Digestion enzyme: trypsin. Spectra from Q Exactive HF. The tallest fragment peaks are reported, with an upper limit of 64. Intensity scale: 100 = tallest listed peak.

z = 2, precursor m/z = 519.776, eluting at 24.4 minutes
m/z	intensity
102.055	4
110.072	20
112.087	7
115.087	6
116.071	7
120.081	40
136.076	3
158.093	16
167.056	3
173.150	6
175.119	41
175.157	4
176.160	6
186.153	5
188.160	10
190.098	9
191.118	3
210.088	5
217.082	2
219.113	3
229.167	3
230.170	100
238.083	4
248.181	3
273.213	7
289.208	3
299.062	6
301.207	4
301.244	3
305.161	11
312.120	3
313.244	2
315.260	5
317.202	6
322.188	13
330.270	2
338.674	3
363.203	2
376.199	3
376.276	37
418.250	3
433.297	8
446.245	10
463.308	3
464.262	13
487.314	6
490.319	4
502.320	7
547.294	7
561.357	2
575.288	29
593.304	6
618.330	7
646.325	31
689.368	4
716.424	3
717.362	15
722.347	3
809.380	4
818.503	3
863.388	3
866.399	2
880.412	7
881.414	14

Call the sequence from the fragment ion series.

The neutral mass calculated from the precursor m/z 519.776 and charge 2+ is 1037.537 Da.

Starting from water plus a proton (19.018), the y series reads from the C-terminus:
y1 175.119: +156.101 = R
y2 322.188: +147.069 = F
y4 464.262: +142.074 = a gap consistent with A + A
y5 593.304: +129.042 = E
y6 722.347: +129.043 = E
The gap from the last y ion to the whole peptide (MH+) is 316.20, which corresponds to S with the terminal +229.16

b ions in order from the N-terminus, measured from a proton (1.007):
b1 317.202: +316.195 = S with the terminal +229.16
b2 446.245: +129.043 = E
b3 575.288: +129.043 = E
b4 646.325: +71.037 = A
b5 717.362: +71.037 = A
The whole peptide (MH+ - H2O) lies 303.17 above the last b ion, matching a gap that could be F + R

The peptide that matches is [TMT6plex]-SEEAAFR, with a calculated mass of 1037.534 Da.

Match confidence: 0.99
Matched peaks: 102.06: imm. E; 112.09: imm. R-NH3; 120.08: imm. F; 158.09: y(1)-NH3; 175.12: y(1); 191.12: int AF-CO; 219.11: int AF; 230.17: whole tag; 289.21: a(1); 305.16: y(2)-NH3; 317.20: b(1); 322.19: y(2); 376.20: y(3)-NH3; 418.25: a(2); 446.25: b(2); 464.26: y(4); 547.29: a(3); 575.29: b(3); 593.30: y(5); 618.33: a(4); 646.33: b(4); 689.37: a(5); 717.36: b(5); 722.35: y(6)